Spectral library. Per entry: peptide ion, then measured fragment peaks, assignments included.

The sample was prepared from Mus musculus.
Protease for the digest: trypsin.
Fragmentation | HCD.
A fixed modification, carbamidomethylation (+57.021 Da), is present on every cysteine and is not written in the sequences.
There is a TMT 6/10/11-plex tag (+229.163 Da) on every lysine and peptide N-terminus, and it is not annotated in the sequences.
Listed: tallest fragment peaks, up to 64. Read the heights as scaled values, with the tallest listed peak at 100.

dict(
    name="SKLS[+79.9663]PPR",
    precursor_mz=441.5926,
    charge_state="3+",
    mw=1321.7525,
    ions=[(981.071,7.61),(544.344,21.07),(543.338,13.31),(535.837,27.00),(534.334,25.22),(533.833,23.07),(472.289,8.97),(463.317,8.28),(437.792,46.41),(428.787,59.47,"b4-98^2"),(414.937,71.39),(414.790,12.11),(408.933,100.00,"p-98^3"),(394.277,10.03,"b3^2"),(380.280,10.54),(369.226,41.58,"y3"),(352.199,6.78,"y3-17"),(337.734,24.15,"b2^2"),(323.738,12.50),(314.174,6.90),(309.214,75.88),(309.195,12.35),(278.182,11.96),(272.174,8.09,"y2"),(256.662,7.92),(255.145,9.72,"y2-17"),(230.171,32.18,"intact tag"),(221.892,10.59),(193.640,8.08),(187.606,6.71),(175.120,53.76,"y1"),(140.082,8.40),(116.071,11.41),(113.071,7.60),(112.088,11.94,"imm. R-17"),(110.072,6.82),(102.369,6.38)]
)
Confidence: very strong, 99%

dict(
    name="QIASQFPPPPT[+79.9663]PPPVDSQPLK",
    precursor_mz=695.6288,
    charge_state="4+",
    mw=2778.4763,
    ions=[(1306.767,4.75,"y10"),(1209.697,4.97,"y9"),(904.510,37.33,"b6"),(876.515,5.52,"a6"),(815.523,3.60),(784.478,4.07,"y5-17"),(757.441,64.26,"b5"),(739.432,11.24,"b5-18"),(729.447,14.31,"a5"),(666.362,4.03),(653.884,4.28,"y10^2"),(646.410,17.13),(629.384,27.66,"b4"),(624.300,3.68,"int PPVDSQ"),(611.372,4.23,"b4-18"),(605.860,5.80,"y9^2 13C"),(605.354,4.85,"y9^2"),(586.414,100.00,"y3"),(570.231,5.75,"int PPPPT[+79.9663]"),(569.309,13.07),(542.352,26.78,"b3"),(506.262,5.49,"int PPPVD"),(505.321,3.46),(489.361,32.50,"y2"),(472.257,39.87),(471.315,34.86,"b2"),(452.759,4.96),(443.320,4.50,"a2"),(409.208,4.78,"int PPVD"),(391.235,3.56,"int PPPV"),(383.739,3.35),(382.674,5.66),(376.276,76.17,"y1"),(376.127,4.46,"int PPT[+79.9663]"),(375.203,31.15),(368.678,4.84),(365.128,3.40),(358.230,38.16,"b1"),(348.734,3.37),(330.234,4.71,"a1"),(293.710,17.46,"y3^2"),(285.158,15.73),(278.151,27.73),(271.679,11.85),(248.181,3.56),(230.171,43.75,"intact tag"),(222.163,3.64),(220.691,10.31),(216.099,3.78,"int SQ"),(209.092,3.25),(203.067,4.05,"int DS"),(197.129,5.20,"int PV"),(195.113,11.45,"int PP"),(183.150,9.42),(181.098,16.89),(175.120,3.68),(175.072,4.14,"int DS-28"),(169.134,11.69,"int PV-28"),(167.118,5.31,"int PP-28"),(120.081,92.87,"imm. F"),(110.072,11.24),(105.067,4.47),(103.055,3.28),(101.072,22.20,"imm. Q")]
)
Confidence: very strong, 99%

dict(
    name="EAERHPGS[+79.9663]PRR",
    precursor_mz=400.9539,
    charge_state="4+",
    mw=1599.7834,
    ions=[(715.396,7.40,"b4"),(698.370,10.53,"b4-17"),(673.373,6.08),(651.371,4.74,"y6-98"),(634.344,5.14),(576.321,9.63),(564.296,4.93),(559.294,13.78,"b3"),(538.279,14.90,"b8-98^2"),(537.291,13.59,"y9-98^2"),(531.299,4.27,"a3"),(503.769,7.76,"b7^2"),(495.269,4.64),(480.269,4.24),(449.576,14.38),(449.234,4.64),(430.251,10.47,"b2"),(426.731,20.30,"b5^2"),(425.223,4.08),(418.218,6.12,"b5-17^2"),(412.733,12.99),(404.220,6.01),(396.715,4.21),(394.718,6.07,"y7-98^2"),(382.208,10.36),(380.962,17.74),(376.710,15.12,"p-98^4 13C"),(376.460,100.00,"p-98^4"),(372.203,19.65),(359.213,11.68,"b1"),(358.201,33.15,"b4^2"),(344.204,7.90),(335.194,6.13),(331.219,5.37,"y2"),(326.189,39.67,"y6-98^2"),(317.675,14.11),(315.515,7.26),(314.194,4.89,"y2-17"),(309.840,4.78),(288.192,5.52),(277.662,4.19,"y5-98^2"),(275.491,5.73),(272.172,5.80),(263.481,3.89),(254.162,6.34,"int PR"),(249.152,11.66,"y4-98^2"),(240.638,9.15),(235.119,4.65,"int HP"),(230.171,8.12,"intact tag"),(224.103,4.05),(217.109,4.21),(214.641,60.69,"y3^2"),(206.127,11.26,"y3-17^2"),(197.129,13.78),(175.119,40.41,"y1"),(172.097,8.26),(171.113,7.48),(155.082,4.96,"int PG"),(154.087,34.01),(140.082,5.84),(115.087,10.57),(112.088,18.64,"imm. R-17"),(110.072,65.43,"imm. H"),(102.056,9.03,"imm. E")]
)
Confidence: very strong, 99%